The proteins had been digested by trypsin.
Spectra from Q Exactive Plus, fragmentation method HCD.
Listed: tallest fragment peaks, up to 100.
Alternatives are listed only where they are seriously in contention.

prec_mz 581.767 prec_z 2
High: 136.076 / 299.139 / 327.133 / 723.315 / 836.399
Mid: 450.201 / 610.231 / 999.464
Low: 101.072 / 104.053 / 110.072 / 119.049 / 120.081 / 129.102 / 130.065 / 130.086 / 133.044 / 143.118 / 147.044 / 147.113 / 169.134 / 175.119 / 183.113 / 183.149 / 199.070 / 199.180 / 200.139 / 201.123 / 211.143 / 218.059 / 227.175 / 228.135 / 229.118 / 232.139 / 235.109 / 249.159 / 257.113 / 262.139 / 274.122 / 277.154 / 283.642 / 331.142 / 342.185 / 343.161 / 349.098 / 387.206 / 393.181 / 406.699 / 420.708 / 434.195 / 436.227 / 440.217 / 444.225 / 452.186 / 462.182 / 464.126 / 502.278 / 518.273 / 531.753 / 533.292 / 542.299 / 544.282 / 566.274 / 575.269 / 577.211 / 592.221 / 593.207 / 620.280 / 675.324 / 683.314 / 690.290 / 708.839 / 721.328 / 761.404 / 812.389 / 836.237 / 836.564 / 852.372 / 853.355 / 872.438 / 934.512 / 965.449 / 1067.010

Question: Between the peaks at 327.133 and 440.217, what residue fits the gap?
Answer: The spacing comes out at 113.084. That corresponds to leucine or isoleucine (L/I), residue mass 113.084.

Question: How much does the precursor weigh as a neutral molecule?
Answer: Taking the proton mass 1.00728 off the m/z and then multiplying by 2 gives 1161.519 Da.

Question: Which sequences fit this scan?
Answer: YYILC(cam)GMDK (confidence 99%)

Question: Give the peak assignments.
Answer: 136.076: immonium Y; 299.139: a2; 836.399: y7; 723.315: y6; 327.133: b2; 610.231: y5; 999.464: y8; 450.201: y4; 464.126: int(C(cam)GMD); 262.139: y2; 129.102: y1-H2O; 147.113: y1; 249.159: int(YI-CO); 440.217: b3; 199.180: int(IL-CO); 331.142: int(LC(cam)G); 349.098: int(C(cam)GM); 393.181: y3; 277.154: int(YI); 130.086: y1-NH3; 274.122: int(LC(cam)); 218.059: int(C(cam)G); 444.225: int(ILC(cam)G); 593.207: y5-NH3; 592.221: y5-H2O; 227.175: int(IL); 462.182: int(LC(cam)GM); 104.053: immonium M; 133.044: immonium C(cam); 387.206: int(ILC(cam))

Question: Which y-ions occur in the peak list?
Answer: y1, y2, y3, y4, y5, y6, y7 and y8.